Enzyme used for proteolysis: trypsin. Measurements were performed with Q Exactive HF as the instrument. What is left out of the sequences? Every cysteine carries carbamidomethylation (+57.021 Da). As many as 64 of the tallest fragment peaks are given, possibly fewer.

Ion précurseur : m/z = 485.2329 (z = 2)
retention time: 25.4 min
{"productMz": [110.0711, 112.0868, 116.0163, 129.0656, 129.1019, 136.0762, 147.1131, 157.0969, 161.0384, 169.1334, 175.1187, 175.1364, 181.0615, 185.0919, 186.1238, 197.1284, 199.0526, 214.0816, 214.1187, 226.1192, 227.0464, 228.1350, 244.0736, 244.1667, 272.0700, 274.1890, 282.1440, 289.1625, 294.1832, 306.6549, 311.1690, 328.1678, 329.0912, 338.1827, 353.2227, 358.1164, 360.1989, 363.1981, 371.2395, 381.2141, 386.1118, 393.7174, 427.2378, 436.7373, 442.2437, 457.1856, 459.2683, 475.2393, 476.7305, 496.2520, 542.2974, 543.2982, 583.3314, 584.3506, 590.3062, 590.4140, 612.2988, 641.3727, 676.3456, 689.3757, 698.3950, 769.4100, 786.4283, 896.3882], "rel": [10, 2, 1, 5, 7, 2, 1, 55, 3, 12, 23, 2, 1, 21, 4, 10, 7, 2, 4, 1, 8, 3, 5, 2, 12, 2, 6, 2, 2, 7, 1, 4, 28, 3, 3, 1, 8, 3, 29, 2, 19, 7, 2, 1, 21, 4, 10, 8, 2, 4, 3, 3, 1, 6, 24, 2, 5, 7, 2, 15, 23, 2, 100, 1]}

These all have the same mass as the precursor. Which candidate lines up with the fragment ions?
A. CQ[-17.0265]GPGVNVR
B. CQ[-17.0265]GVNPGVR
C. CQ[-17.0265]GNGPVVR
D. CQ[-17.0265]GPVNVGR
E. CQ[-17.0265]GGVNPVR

Candidate E: CQ[-17.0265]GGVNPVR.

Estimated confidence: high, 90%
Fragment annotation:
y3	371.2395
b3	329.0912
y1	175.1187
y7	698.3950
b4	386.1118
b2	272.0700
y6	641.3727
y5	584.3506
a2	244.0736
int GGV	214.1187
y2	274.1890
imm(R-NH3)	112.0868
a4	358.1164
int VNP	311.1690